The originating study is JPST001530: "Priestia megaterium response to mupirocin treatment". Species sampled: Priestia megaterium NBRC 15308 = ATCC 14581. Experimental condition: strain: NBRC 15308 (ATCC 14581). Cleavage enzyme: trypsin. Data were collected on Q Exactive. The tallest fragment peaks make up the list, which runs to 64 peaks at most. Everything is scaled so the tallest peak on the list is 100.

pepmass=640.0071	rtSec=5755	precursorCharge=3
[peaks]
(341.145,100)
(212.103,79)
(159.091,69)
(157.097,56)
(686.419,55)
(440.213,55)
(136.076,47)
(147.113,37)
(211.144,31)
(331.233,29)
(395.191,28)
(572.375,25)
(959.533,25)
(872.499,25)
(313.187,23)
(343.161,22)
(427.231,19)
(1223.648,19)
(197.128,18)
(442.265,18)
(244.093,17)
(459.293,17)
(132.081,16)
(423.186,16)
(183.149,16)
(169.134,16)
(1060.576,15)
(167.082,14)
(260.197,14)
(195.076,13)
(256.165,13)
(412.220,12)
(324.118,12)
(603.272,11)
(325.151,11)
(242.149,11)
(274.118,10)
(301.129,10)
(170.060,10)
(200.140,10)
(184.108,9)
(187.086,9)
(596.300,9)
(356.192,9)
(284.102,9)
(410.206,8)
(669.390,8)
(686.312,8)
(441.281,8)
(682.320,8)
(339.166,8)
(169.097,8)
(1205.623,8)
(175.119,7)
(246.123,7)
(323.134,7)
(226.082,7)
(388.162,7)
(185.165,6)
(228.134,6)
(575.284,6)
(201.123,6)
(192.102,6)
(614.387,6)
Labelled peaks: 147.113 [y1] | 260.197 [y2] | 331.233 [y3] | 459.293 [y4] | 572.375 [y5] | 686.419 [y6] | 872.499 [y7] | 959.533 [y8] | 1060.576 [y9] | 1223.648 [y10] | 157.097 [b2] | 256.165 [b3] | 596.300 [b6] | 441.281 [y4-H2O] | 442.265 [y4-NH3] | 669.390 [y6-NH3] | 1205.623 [y10-H2O] | 313.187 [internal-LQA] | 323.134 [internal-PNE-H2O] | 325.151 [internal-NEV-H2O] | 341.145 [internal-PNE] | 343.161 [internal-NEV] | 356.192 [internal-NLQ] | 388.162 [internal-SWN] | 427.231 [internal-NLQA] | 440.213 [internal-VPNE] | 603.272 [internal-PNEVY] | 136.076 [Y immonium] | 159.091 [W immonium]
Rank 1: GVVPNEVYTSWNLQALK (confident, 99%)
Chemical formula: C88H136N22O26
Mass error: -0.1 ppm
Bonds covered: 13 of 16
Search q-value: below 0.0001
From protein: Amidase enhancer domain protein (lytB, A0A0B6AHN6)
Residues: 140-156
Protein's organism: Priestia megaterium
Measured neutral mass: 1916.999 Da
Order taken from the database: G1-V2, P4-E6